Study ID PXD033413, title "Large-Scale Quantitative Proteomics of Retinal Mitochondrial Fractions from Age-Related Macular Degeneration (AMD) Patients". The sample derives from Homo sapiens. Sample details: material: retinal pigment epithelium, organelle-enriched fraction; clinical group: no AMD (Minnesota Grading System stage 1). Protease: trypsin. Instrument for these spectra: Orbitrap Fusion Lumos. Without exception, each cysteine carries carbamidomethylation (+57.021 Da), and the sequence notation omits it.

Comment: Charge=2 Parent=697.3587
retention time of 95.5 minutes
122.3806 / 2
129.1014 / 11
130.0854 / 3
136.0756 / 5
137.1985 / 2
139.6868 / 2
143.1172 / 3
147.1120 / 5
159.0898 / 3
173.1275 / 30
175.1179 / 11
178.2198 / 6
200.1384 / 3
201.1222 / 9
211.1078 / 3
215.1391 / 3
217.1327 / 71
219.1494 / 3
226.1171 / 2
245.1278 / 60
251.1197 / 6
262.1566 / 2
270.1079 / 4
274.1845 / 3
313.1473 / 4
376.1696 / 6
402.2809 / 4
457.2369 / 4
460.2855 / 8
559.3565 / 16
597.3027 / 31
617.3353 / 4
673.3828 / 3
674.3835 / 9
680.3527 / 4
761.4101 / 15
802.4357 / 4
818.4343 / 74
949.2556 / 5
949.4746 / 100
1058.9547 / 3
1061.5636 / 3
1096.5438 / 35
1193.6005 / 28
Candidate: SIPFMGSDVSVVR
Est. probability: 99%
Could also be: none close
PTMs: none | Elemental formula: C61H100N16O19S | Monoisotopic mass: 1392.7071 Da | Precursor mass error: -3.1 ppm | Share of listed intensity explained: 83% | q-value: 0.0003 | From protein: Saccharopine dehydrogenase-like oxidoreductase (SCCPDH, Q8NBX0) | Species: Homo sapiens | Cleavage: one end was not made by the enzyme
Peaks accounted for: 175.12 = y1 | 274.18 = y2 | 460.29 = y4 | 559.36 = y5 | 674.38 = y6 | 761.41 = y7 | 818.43 = y8 | 949.47 = y9 | 1096.54 = y10 | 1193.60 = y11 | 597.30 = y11^2 | 201.12 = b2 | 173.13 = a2 | 217.13 = int. PF-CO | 245.13 = int. PF | 376.17 = int. PFM